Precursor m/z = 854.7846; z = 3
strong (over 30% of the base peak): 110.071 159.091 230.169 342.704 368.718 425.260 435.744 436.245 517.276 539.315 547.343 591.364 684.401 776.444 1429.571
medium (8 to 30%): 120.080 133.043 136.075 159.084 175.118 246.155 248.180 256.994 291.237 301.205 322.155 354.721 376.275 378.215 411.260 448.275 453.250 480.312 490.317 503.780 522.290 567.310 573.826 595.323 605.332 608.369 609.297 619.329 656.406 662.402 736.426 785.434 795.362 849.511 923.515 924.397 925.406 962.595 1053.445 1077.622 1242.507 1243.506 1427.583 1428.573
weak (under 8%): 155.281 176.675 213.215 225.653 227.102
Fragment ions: 376.275 y1 | 490.317 y2 | 591.364 y3 | 662.402 y4 | 776.444 y5 | 923.515 y6 | 480.312 b2 | 608.369 b3 | 736.426 b4 | 368.718 b4(2+) | 849.511 b5 | 425.260 b5(2+) | 962.595 b6 | 1077.622 b7 | 539.315 b7(2+) | 619.329 b8(2+) | 453.250 y6-H2O(2+) | 110.071 immonium H | 120.080 immonium F | 133.043 immonium C(cam) | 230.169 intact tag
Peptide candidates: {"[+229.1629]-LHQQLLDC[+57.0215]LSDSFNATNK[+229.1629]": 0.99}
Modified residues: a TMT 6/10/11-plex tag on the N-terminus, carbamidomethylation on C8 and a TMT 6/10/11-plex tag on K18
Calculated mass: 2561.3314 Da
Error: +0.2 ppm
Matched intensity: 40%
Protein match: Single-pass membrane protein with coiled-coil domains 3 (SMCO3, A0ABI7ZVH3)
Position in protein: 21-38
Measured neutral mass: 2561.332 Da
Stretches of unproven order: L1-H2, L9-S12
Probable co-eluting peptide: [+229.1629]-AFVHWYVGEGMEEGEFSEAR/3 at m/z 853.73, with 175.118 y1 | 246.155 y2 | 448.275 b2 | 547.343 b3 | 609.297 y5 | 684.401 b4 | 795.362 y7 | 924.397 y8 | 1053.445 y9

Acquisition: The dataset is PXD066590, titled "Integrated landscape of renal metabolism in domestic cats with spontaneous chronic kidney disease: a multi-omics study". Species: Felis catus. Recorded for this sample: material: kidney cortex. Proteins were cut into peptides with trypsin. The instrument in this experiment was Orbitrap Fusion Lumos.